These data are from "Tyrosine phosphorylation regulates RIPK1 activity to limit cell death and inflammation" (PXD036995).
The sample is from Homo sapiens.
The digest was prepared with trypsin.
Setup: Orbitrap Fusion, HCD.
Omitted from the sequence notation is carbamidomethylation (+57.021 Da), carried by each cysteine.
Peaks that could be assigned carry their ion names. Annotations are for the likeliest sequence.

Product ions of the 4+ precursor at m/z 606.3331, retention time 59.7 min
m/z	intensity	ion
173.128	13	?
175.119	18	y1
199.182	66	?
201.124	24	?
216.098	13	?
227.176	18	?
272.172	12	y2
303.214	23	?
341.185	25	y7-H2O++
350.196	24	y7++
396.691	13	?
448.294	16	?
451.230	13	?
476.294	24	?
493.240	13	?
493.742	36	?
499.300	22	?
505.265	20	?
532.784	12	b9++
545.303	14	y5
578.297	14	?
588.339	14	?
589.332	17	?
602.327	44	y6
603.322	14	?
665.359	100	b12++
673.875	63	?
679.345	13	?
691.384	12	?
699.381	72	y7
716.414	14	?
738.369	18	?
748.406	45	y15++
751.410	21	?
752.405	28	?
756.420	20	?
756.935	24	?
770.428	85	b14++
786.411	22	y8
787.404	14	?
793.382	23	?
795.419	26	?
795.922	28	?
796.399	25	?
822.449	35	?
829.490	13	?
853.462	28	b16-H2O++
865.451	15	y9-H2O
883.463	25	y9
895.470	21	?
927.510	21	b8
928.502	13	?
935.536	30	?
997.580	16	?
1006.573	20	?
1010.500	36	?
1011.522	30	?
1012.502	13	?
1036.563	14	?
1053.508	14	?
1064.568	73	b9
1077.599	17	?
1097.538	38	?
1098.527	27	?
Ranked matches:
#1 ARDIITAWHPPAPLPSPGTTAPR [probable]
Modifications: none
Molecular formula: C110H172N32O30
Explained intensity: 38%
Cleavages seen: 10 of 22
Measured neutral mass: 2421.303 Da
Residues whose order the peaks leave open: A1-W8, P10-A12, P13-L14, T19-A21